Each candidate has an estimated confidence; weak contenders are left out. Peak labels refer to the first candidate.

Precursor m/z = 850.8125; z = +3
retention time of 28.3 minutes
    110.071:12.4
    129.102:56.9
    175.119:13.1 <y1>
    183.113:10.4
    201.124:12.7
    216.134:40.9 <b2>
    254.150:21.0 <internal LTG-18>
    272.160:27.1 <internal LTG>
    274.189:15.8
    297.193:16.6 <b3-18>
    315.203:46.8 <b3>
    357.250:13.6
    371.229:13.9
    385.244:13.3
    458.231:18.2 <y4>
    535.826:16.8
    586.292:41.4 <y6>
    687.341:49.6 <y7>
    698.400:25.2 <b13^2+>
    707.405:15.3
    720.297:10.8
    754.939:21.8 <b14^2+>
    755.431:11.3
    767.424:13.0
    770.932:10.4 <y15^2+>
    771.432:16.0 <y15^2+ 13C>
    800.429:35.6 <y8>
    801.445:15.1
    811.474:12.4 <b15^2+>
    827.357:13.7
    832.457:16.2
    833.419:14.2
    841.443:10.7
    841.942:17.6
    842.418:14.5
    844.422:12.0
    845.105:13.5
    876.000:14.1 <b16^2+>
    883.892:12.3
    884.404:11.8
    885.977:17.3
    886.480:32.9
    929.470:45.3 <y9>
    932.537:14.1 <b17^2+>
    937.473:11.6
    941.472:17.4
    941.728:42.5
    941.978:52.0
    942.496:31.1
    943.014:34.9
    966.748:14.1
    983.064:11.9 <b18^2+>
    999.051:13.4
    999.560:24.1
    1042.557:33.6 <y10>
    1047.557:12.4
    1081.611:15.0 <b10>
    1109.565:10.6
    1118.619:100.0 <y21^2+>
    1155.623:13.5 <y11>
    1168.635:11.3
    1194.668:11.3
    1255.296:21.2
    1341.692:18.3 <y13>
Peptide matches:
1. SKVPLKDELAKGEIIELTGAPEGR | 99%
Matched intensity: 48%; Bond coverage: 13 of 23; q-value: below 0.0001; Organism: Akkermansia muciniphila; Measured neutral mass: 2549.416 Da

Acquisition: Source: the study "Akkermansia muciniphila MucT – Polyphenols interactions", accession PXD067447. Material from Akkermansia muciniphila ATCC BAA-835 was analysed. Conditions of this sample: strain: MucT (ATCC BAA-835); material: cells; medium: basal medium; treatment: vehicle control; time: 12 h. Proteins were proteolysed with trypsin. The peptide ions were fragmented by HCD; the mass spectrometer was Orbitrap Exploris 480.